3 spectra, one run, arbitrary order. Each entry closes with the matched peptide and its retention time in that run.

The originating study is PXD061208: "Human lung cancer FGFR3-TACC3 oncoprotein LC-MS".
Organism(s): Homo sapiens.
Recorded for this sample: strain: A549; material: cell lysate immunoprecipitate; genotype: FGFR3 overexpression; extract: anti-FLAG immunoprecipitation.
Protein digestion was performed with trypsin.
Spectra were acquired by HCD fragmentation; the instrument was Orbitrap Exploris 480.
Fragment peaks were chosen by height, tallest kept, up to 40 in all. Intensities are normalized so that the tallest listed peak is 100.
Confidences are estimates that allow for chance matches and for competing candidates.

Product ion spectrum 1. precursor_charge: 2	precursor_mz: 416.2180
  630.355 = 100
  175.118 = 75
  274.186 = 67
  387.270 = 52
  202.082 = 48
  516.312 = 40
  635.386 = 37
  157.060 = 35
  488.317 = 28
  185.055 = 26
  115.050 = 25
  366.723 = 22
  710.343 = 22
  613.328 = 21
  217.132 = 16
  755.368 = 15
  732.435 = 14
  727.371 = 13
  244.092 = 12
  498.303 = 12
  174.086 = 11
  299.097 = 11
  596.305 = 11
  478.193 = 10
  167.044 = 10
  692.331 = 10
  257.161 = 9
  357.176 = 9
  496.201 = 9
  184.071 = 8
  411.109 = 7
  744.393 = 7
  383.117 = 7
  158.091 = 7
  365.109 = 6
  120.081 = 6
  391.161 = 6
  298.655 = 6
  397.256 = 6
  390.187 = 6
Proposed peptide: SNNELVR
Posterior probability: 99%
Peak assignments: y1-NH3 158.091 | a2 174.086 | y1 175.118 | b2-H2O 184.071 | b2-NH3 185.055 | b2 202.082 | int(NE) 244.092 | y2-NH3 257.161 | y2 274.186 | b3-NH3 299.097 | int(NEL) 357.176 | y3 387.270 | y4-H2O 498.303 | y4 516.312 | y5-NH3 613.328 | y5 630.355 | y6-NH3 727.371 | y6 744.393
RT: 39.3 min

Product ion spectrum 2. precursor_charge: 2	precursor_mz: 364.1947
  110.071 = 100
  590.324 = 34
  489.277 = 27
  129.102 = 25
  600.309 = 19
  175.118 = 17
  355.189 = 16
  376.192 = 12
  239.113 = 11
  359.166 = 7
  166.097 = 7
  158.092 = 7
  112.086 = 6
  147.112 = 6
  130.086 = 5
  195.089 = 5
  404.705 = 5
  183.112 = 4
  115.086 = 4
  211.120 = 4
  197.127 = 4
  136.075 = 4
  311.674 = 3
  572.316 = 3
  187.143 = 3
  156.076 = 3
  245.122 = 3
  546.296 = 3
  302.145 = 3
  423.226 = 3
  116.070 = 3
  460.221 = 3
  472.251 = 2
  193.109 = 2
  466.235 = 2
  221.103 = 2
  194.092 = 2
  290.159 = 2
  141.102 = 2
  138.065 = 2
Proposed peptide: HTIGGSR
Posterior probability: 99%
Peak assignments: Imm-H 110.071 | Imm-R-NH3 112.086 | y1-NH3 158.092 | y1 175.118 | a2 211.120 | b2-H2O 221.103 | b2 239.113 | y2-NH3 245.122 | y3-NH3 302.145 | parent-H2O++ 355.189 | y4-NH3 359.166 | y4 376.192 | b5 466.235 | y5-NH3 472.251 | y5 489.277 | y6-H2O 572.316 | y6 590.324
RT: 12.1 min

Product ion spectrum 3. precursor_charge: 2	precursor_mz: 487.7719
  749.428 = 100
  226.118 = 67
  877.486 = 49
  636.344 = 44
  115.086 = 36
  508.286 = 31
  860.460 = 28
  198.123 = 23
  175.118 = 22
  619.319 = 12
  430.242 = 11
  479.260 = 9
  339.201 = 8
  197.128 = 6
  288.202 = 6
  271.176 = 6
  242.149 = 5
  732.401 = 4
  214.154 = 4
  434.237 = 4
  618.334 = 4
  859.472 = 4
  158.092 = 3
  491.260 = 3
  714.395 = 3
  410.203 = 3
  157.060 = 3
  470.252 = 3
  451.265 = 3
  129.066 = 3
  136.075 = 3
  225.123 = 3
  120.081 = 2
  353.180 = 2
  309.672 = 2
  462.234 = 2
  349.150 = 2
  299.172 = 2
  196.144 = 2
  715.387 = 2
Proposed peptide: PQLQGYLR
Posterior probability: 99%
Peak assignments: Imm-Y 136.075 | y1-NH3 158.092 | y1 175.118 | a2 198.123 | int(QL-CO) 214.154 | b2 226.118 | int(QL) 242.149 | y2-NH3 271.176 | y2 288.202 | int(LQG) 299.172 | b3 339.201 | int(QGY) 349.150 | y3-NH3 434.237 | y3 451.265 | int(LQGY) 462.234 | parent-NH3++ 479.260 | y4-NH3 491.260 | y4 508.286 | y5-NH3 619.319 | y5 636.344 | y6-NH3 732.401 | y6 749.428 | y7-NH3 860.460 | y7 877.486
RT: 39.5 min